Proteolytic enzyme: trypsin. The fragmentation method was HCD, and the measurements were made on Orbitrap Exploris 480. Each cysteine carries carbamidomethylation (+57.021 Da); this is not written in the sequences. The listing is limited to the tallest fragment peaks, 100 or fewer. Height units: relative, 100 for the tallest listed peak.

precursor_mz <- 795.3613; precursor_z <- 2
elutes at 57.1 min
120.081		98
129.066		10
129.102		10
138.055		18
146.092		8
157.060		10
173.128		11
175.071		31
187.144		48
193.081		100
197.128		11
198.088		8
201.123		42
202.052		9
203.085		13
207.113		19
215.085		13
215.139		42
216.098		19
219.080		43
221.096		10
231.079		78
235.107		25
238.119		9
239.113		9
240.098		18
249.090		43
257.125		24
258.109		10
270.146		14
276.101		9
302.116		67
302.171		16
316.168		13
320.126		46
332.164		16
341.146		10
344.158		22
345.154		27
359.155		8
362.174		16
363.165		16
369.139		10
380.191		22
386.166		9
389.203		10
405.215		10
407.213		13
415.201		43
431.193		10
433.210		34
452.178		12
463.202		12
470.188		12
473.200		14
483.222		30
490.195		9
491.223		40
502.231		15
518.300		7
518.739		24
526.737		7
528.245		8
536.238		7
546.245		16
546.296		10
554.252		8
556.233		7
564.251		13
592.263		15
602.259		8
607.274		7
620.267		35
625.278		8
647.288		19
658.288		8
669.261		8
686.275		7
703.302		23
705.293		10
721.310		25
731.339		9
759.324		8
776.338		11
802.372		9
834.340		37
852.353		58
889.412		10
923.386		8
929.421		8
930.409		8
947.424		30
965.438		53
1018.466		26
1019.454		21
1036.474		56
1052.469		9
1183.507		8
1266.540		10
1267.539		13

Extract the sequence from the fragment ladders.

Precursor m/z 795.3613, charge 2+, neutral mass 1588.708 Da.

y ladder from the C-terminus, baseline water + proton = 19.018:
y2 193.081: +174.063 = a gap consistent with S + S
y4 407.213: +214.132 = perhaps L/I + T (order unknown)
y5 554.252: +147.039 = M(+15.99)
y6 625.278: +71.026 = A
The gap from the last y ion to the whole peptide (MH+) is 964.44, which corresponds to a stretch of undetermined residues

b series, N-terminal residue first, counted from a proton (1.007):
b2 235.107: +234.100 = perhaps A + Y, or F + S, or H + P (order unknown)
b3 363.165: +128.058 = Q
b4 491.223: +128.058 = Q
b5 620.267: +129.044 = E
b6 721.310: +101.043 = T
b7 852.353: +131.043 = M
b8 965.438: +113.085 = L/I
b9 1036.474: +71.036 = A
b10 1183.507: +147.033 = M(+15.99)

These singly charged ions give only part of the sequence: [234.100 Da]QQETMLAM(ox)[214.132 Da][174.063 Da]. L = Leu or Ile.

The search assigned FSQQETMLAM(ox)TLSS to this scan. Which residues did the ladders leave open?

FS weighs 234.100, for the gap of 234.100.
TL weighs 214.132, for the gap of 214.132.
SS weighs 174.064, for the gap of 174.063.
Calculated mass 1588.711 Da; observed 1588.708 Da.

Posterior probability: 99%
Ions assigned: immonium F at 120.08; y2-18 at 175.07; y2 at 193.08; a2 at 207.11; b2 at 235.11; internal-AM(ox)T-18 at 302.12; internal-TLS at 302.17; internal-MLA at 316.17; internal-AM(ox)T at 320.13; internal-LAM(ox) at 332.16; internal-QET-18 at 341.15; internal-SQQ at 344.16; b3-18 at 345.15; internal-QET at 359.16; internal-M(ox)TL at 362.17; b3 at 363.17; internal-QQE at 386.17; y4-18 at 389.20; y4 at 407.21; internal-LAM(ox)T at 433.21; internal-MLAM(ox) at 463.20; internal-SQQE at 473.20; internal-QETM at 490.20; b4 at 491.22; y5-18 at 536.24; y5 at 554.25; b5-18 at 602.26; y6-18 at 607.27; b5 at 620.27; y6 at 625.28; b6-18 at 703.30; b6 at 721.31; b7-18 at 834.34; b7 at 852.35; b8-18 at 947.42; b8 at 965.44; b9-18 at 1018.47; b9-17 at 1019.45; b9 at 1036.47; b10 at 1183.51; b11-18 at 1266.54; b11-17 at 1267.54